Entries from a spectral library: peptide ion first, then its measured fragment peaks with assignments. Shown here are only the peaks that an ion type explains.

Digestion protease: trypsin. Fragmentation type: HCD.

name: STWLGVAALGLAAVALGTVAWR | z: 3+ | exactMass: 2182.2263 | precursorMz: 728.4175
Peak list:
157.132 = 61 = AL-CO internal
159.090 = 754 = W immonium
171.111 = 108 = LG internal
175.118 = 180 = y_1
185.127 = 60 = AL internal
189.085 = 72 = b_2
228.132 = 68 = GVA internal
242.148 = 146 = VAA internal
299.171 = 62 = GVAA internal
300.169 = 59 = WL internal
313.185 = 123 = AALG internal
344.168 = 79 = y_2-NH3
357.152 = 377 = b_3-H2O
361.195 = 134 = y_2
375.163 = 228 = b_3
432.232 = 157 = y_3
488.247 = 68 = b_4
531.301 = 110 = y_4
632.346 = 211 = y_5
671.357 = 67 = y_6-H2O
689.367 = 999 = y_6
802.450 = 432 = y_7
855.475 = 58 = y_8-H2O
873.487 = 539 = y_8
956.513 = 96 = b_10
972.555 = 215 = y_9
1043.592 = 192 = y_10
1114.628 = 151 = y_11
1284.732 = 96 = y_13
//
Probability: 0.99

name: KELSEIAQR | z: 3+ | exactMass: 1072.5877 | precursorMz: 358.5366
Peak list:
84.045 = 103 = E-H2O immonium
84.081 = 296 = K-NH3 immonium
86.097 = 999 = L/I immonium
101.071 = 47 = Q immonium
102.055 = 157 = E immonium
175.118 = 198 = y_1
240.133 = 40 = b_2-H2O
258.144 = 44 = b_2
286.150 = 48 = y_2-NH3
303.176 = 130 = y_2
371.227 = 39 = b_3
374.213 = 446 = y_3
440.250 = 41 = b_4-H2O
487.296 = 79 = y_4
569.291 = 39 = b_5-H2O
587.301 = 92 = b_5
//
Probability: 0.99